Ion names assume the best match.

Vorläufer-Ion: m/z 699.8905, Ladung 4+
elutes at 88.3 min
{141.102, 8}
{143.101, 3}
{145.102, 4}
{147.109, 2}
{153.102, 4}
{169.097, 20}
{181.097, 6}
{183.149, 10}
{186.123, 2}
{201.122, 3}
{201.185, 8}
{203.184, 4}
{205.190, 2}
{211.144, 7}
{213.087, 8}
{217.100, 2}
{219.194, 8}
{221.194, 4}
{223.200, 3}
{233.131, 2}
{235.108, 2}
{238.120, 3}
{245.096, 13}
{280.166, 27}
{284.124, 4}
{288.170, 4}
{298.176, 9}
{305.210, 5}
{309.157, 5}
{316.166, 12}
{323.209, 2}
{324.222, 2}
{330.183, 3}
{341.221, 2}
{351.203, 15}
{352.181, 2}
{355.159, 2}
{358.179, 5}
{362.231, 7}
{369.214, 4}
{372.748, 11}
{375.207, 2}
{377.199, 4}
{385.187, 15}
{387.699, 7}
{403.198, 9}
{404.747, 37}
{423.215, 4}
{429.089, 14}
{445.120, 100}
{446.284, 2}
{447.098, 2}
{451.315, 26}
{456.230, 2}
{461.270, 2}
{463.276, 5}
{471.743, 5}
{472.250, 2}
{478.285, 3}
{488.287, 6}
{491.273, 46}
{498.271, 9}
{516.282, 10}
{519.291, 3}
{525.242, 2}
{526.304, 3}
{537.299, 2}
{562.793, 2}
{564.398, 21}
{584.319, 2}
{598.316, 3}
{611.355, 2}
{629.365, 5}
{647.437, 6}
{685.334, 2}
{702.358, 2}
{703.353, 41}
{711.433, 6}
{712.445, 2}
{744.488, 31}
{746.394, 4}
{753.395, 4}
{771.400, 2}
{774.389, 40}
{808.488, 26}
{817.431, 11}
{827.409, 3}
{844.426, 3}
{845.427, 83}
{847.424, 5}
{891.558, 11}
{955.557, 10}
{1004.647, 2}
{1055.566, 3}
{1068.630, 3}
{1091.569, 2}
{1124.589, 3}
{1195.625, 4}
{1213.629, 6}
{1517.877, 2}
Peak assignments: 451.315 -> y1 +K[+304.2054], 564.398 -> y2 +L, 711.433 -> y3 +M[+15.9949], 808.488 -> y4 +P, 404.747 -> y4 2+, 955.557 -> y5 +F, 478.285 -> y5 2+, 1068.630 -> y6 +I, 362.231 -> b1 +[+304.2054]-G, 491.273 -> b2 +E, 703.353 -> b4 +PD, 774.389 -> b5 +A, 845.427 -> b6 +A, 1055.566 -> b8 +PL, 1213.629 -> b10 +SA, 647.437 -> y3-CH4SO, 744.488 -> y4-CH4SO, 372.748 -> y4-CH4SO 2+, 891.558 -> y5-CH4SO, 446.284 -> y5-CH4SO 2+, 1004.647 -> y6-CH4SO, 526.304 -> y6-NH3 2+, 685.334 -> b4-H2O, 827.409 -> b6-H2O, 1124.589 -> b9-H2O, 1195.625 -> b10-H2O, 463.276 -> a2, 746.394 -> a5, 817.431 -> a6, 141.102 -> internal AP-CO, 169.097 -> internal AP, 183.149 -> internal PL-CO, 201.122 -> internal LS, 211.144 -> internal PL, 213.087 -> internal PD, 217.100 -> internal PM[+15.9949]-CO, 235.108 -> internal FS, 245.096 -> internal PM[+15.9949], 280.166 -> internal PLS-H2O, 284.124 -> internal PDA, 298.176 -> internal PLS, 316.166 -> internal PAF, 355.159 -> internal PDAA, 358.179 -> internal PM[+15.9949]L, 369.214 -> internal APLS, 403.198 -> internal PAFS, 461.270 -> internal FSLI, 516.282 -> internal PAFSL, 537.299 -> internal PLSAPA, 629.365 -> internal PAFSLI, 305.210 -> cleaved tag, 712.445 -> y3 isotope
Proposed peptide: [+304.2054]-GEPDAAPLSAPAFSLIFPM[+15.9949]LK[+304.2054]
Assignment confidence: confident, 99%
Calculated monoisotopic mass: 2795.5393 Da | Mass error: -2.3 ppm | Backbone bonds with an ion: 13 of 20 | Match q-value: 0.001 | Observed mass: 2795.533 Da

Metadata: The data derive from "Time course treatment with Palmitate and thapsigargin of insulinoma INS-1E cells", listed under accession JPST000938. Sample: Rattus rattus. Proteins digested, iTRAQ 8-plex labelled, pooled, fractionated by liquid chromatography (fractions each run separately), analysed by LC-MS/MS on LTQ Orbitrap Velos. Recorded for this sample: material: INS-1E insulinoma cells; strain: INS-1E. The digest was prepared with trypsin. Data were collected with HCD fragmentation on LTQ Orbitrap Velos.